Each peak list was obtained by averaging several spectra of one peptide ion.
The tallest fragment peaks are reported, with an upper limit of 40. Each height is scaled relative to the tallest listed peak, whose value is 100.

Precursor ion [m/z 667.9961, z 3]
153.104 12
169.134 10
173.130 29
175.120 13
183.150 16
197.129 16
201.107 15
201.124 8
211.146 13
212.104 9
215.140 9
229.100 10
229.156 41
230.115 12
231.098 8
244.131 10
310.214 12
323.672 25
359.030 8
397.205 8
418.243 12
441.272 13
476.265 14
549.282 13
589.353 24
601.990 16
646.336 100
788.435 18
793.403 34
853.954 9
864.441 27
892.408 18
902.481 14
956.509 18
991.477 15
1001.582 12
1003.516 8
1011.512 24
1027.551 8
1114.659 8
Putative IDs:
1) TEEQLGYAVFAFPMSVGR [near certain]
Modified residues: none
Formula: C91H136N22O27S
Intensity explained: 48%
Backbone bonds with an ion: 9 of 17
Residues whose order the peaks leave open: T1-E2, E3-A8, S15-G17
Annotated peaks:
- 175.120: y1
- 418.243: y4
- 549.282: y5
- 646.336: y6
- 323.672: y6^2
- 793.403: y7
- 397.205: y7^2
- 864.441: y8
- 1011.512: y9
- 231.098: b2
- 892.408: b8
- 991.477: b9
- 201.107: int PM-CO
- 229.100: int PM
- 244.131: int SVG

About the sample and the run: Sample: Escherichia coli. Which fragmentation method? HCD.